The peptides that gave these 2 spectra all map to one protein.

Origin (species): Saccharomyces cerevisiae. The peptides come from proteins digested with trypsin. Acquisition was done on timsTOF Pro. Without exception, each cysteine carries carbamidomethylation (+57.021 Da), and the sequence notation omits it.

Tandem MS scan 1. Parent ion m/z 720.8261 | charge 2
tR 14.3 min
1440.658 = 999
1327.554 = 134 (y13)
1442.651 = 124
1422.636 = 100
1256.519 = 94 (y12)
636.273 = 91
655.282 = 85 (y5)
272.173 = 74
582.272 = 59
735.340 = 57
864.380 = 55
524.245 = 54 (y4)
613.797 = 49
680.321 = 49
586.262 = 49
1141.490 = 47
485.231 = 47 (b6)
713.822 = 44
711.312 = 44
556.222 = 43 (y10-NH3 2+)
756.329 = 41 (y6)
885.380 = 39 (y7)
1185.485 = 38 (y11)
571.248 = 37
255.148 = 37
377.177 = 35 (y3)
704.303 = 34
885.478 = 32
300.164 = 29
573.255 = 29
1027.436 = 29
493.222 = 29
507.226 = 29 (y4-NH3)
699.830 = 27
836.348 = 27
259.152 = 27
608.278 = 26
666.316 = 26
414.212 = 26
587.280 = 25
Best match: IAAGGDAETMFSDR, probability 0.99

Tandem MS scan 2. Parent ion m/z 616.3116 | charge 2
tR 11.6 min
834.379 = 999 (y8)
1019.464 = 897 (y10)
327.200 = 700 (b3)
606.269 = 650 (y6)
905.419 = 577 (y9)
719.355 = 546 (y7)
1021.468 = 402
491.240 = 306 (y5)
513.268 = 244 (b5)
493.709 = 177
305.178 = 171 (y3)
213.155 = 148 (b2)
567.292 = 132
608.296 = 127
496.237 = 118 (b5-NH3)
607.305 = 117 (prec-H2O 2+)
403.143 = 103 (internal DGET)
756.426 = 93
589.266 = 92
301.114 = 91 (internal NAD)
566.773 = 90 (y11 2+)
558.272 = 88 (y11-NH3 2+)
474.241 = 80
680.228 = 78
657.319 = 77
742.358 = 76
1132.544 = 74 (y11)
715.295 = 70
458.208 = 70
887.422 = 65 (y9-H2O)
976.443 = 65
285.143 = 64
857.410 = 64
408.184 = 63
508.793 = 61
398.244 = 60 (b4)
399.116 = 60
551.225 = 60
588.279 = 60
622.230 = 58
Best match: VLNADLDGETGK, probability 0.99

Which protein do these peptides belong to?
eIF-2-alpha kinase activator GCN1 (GCN1, P33892).